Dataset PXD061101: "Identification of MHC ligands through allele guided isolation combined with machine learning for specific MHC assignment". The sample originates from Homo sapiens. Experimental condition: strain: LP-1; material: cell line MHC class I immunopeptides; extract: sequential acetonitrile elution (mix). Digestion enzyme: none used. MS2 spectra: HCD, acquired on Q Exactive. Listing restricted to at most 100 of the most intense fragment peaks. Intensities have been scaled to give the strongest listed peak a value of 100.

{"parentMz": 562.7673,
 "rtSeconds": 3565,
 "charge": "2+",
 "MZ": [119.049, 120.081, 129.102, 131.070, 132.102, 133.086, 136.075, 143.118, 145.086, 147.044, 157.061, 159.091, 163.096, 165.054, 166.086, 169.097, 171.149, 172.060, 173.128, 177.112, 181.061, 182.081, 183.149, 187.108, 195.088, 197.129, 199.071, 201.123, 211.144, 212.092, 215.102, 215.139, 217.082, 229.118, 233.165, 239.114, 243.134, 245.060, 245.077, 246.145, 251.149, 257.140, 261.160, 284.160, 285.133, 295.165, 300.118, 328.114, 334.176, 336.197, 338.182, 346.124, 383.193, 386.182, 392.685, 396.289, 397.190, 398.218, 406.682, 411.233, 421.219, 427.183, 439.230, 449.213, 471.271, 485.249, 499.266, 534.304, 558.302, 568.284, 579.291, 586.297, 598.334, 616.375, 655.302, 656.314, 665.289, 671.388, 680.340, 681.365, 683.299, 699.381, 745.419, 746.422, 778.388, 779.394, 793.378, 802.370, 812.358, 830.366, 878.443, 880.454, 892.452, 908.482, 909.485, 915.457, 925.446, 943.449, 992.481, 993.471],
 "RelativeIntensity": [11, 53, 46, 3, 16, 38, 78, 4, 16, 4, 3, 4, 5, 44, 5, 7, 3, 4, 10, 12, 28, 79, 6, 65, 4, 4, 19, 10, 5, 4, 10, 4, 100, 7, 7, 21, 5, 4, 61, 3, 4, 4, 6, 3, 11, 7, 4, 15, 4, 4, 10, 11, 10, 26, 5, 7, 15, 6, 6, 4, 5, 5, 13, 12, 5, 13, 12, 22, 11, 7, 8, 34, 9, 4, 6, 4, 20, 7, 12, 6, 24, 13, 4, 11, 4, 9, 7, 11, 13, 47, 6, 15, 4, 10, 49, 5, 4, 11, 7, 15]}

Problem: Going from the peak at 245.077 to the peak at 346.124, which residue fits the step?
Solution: gap=101.047; residue=threonine (T); residue mass=101.048

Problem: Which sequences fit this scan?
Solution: DETVTHFIY
Est. probability: 99%

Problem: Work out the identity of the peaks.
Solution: 217.082 (a2), 182.081 (y1), 136.075 (immonium Y), 245.077 (b2), 120.081 (immonium F), 830.366 (b7), 386.182 (internal THF), 683.299 (b6), 665.289 (b6-H2O), 328.114 (b3-H2O), 880.454 (y7), 439.230 (internal TVTH), 485.249 (internal VTHF), 812.358 (b7-H2O), 680.340 (y5), 499.266 (internal THFI), 802.370 (a7), 943.449 (b8), 346.124 (b3), 338.182 (internal VTH), 579.291 (y4), 295.165 (y2), 655.302 (a6), 398.218 (internal HFI), 406.682 (b7-H2O(2+)), 915.457 (a8), 427.183 (b4-H2O), 925.446 (b8-H2O)

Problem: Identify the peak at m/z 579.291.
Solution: Ion: y4. m/z: 579.291. Corresponds to the last 4 residues (HFIY), charge 1+.

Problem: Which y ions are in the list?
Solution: y1, y2, y4, y5 and y7.